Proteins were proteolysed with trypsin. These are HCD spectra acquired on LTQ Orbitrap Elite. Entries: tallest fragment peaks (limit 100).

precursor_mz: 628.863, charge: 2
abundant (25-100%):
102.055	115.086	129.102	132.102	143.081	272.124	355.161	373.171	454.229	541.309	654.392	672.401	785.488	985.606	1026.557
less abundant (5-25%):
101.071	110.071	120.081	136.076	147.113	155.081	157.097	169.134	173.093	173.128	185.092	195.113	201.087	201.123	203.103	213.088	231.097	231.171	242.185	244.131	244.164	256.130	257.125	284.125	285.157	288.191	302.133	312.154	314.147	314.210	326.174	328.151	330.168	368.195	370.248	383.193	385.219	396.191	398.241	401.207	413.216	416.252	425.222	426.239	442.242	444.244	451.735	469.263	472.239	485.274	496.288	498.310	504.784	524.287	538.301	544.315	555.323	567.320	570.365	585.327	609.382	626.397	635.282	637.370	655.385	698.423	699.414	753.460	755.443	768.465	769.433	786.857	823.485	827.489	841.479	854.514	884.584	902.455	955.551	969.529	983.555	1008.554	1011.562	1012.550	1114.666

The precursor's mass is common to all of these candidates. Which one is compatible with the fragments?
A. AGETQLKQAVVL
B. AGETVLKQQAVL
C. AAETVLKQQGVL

C

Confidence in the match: almost certain, 99%
Matched peaks: 101.071 immonium Q; 102.055 immonium E; 115.086 a2; 129.102 int. GV-CO; 132.102 y1; 143.081 b2; 157.097 int. GV; 173.093 int. AE-CO; 173.128 int. TV-CO; 201.087 int. AE; 201.123 int. TV; 203.103 int. ET-CO; 213.088 int. ET-H2O; 231.097 int. ET; 231.171 y2; 242.185 int. LK; 244.131 a3; 257.125 int. QQ; 272.124 b3; 284.125 int. AET-H2O; 285.157 int. QGV; 288.191 y3; 302.133 int. AET; 312.154 int. ETV-H2O; 314.147 int. QQG; 314.210 int. TVL; 330.168 int. ETV; 355.161 b4-H2O; 370.248 int. LKQ; 373.171 b4; 385.219 int. KQQ; 398.241 y4-H2O; 413.216 int. QQGV; 416.252 y4; 442.242 int. KQQG; 444.244 a5; 454.229 b5-H2O; 472.239 b5; 485.274 b9(2+); 504.784 b10-H2O(2+); 544.315 y5; 567.320 b6-H2O; 585.327 b6; 655.385 y6-NH3; 672.401 y6; 768.465 y7-NH3; 785.488 y7; 841.479 b8; 969.529 b9; 985.606 y9; 1008.554 b10-H2O; 1026.557 b10; 1114.666 y10